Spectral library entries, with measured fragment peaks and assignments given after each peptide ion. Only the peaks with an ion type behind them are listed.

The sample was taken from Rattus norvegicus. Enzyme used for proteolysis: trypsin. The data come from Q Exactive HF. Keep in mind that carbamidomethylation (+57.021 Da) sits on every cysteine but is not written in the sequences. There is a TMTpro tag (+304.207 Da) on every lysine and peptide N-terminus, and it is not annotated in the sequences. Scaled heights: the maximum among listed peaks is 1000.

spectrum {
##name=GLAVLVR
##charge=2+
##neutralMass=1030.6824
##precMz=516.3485
 ProductMz  abundance assignment
================================
   112.087         15 imm. R-NH3
   158.092         36     y1-NH3
   175.119        267         y1
   257.161         43     y2-NH3
   274.187         21         y2
   305.214         16  whole tag
   362.237         24         b1
   370.245         26     y3-NH3
   387.270         22         y3
   447.325         11         a2
   475.320         43         b2
   486.339         14         y4
   546.357        174         b3
   557.376         23         y5
   617.430         24         a4
   645.425        271         b4
   670.460         14         y6
   730.514         11         a5
   758.509        184         b5
  1031.689       1000  precursor
}
Assignment confidence: 0.99

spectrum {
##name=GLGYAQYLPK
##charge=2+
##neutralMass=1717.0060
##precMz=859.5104
 ProductMz  abundance assignment
================================
   136.076         72     imm. Y
   200.103         22    int. AQ
   305.214         86  whole tag
   362.236         96         b1
   363.166         23   int. YAQ
   447.325         46         a2
   451.320        114         y1
   475.320        105         b2
   532.342        123         b3
   548.373       1000         y2
   661.457        160         y3
   667.410        100         a4
   695.405        238         b4
   738.448         31         a5
   766.442        269         b5
   824.520         87         y4
   850.998         26 precursor-NH3++
   866.504         70         a6
   894.500        474         b6
   935.553         29     y5-NH3
   952.578         44         y5
  1023.616         54         y6
  1029.569        147         a7
  1057.564        526         b7
  1142.653         80         a8
  1170.648        480         b8
  1186.687         14         y7
  1243.702         34         y8
  1718.007        776  precursor
}
Assignment confidence: 0.99

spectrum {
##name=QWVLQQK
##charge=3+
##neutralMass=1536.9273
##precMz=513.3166
 ProductMz  abundance assignment
================================
   159.092        256     imm. W
   226.163         15       y1++
   242.150         51    int. LQ
   305.214        117  whole tag
   405.278         64         a1
   433.273        727         b1
   451.320        448         y1
   561.368         94     y2-H2O
   562.350        229     y2-NH3
   579.378        310         y2
   591.357        263         a2
   602.325         31     b2-NH3
   619.352       1000         b2
   689.426        148     y3-H2O
   707.437        130         y3
   718.420        602         b3
   803.500         33     y4-NH3
   820.520        101         y4
   831.504        133         b4
}
Assignment confidence: 0.99

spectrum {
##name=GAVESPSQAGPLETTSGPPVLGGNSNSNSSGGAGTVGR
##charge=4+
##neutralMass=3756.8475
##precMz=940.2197
 ProductMz  abundance assignment
================================
   155.081         92    int. GP
   175.119         62         y1
   183.149         94 int. PL-CO
   185.092         53    int. SP
   211.144         63    int. PL
   232.140        188         y2
   294.181         94   int. PPV
   295.140         74 int. PSQ-H2O
   313.151        102   int. PSQ
   331.209         70         y3
   340.186        116   int. PLE
   351.202         49  int. GPPV
   397.209         70  int. GPLE
   407.265         63  int. PPVL
   433.273        109         b2
   489.278        152         y5
   532.341        248         b3
   560.315         57         y6
   617.336         95         y7
   661.384        512         b4
   674.358        246         y8
   720.421         51         a5
   730.405        243     b5-H2O
   748.416       1000         b5
   761.390        271         y9
   848.422        268        y10
   914.490         76     b7-H2O
   962.464        227        y11
  1032.564         49         a8
  1042.549        166     b8-H2O
  1049.497        249        y12
  1060.559        347         b8
  1113.585        102     b9-H2O
  1131.597        679         b9
  1163.539        187        y13
  1170.609        125    b10-H2O
  1188.618        605        b10
  1250.571        162        y14
  1364.615         80        y15
  1398.756         69        b12
  1421.636        137        y16
  1461.633        147    y17-NH3
  1478.658        505        y17
  1527.798         62        b13
  1574.719         55    y18-NH3
  1591.742        263        y18
  1787.862        147        y20
  1867.891        172    y21-NH3
  1884.915        661        y21
  1941.935        113        y22
  2394.237         54        b23
}
Assignment confidence: 0.99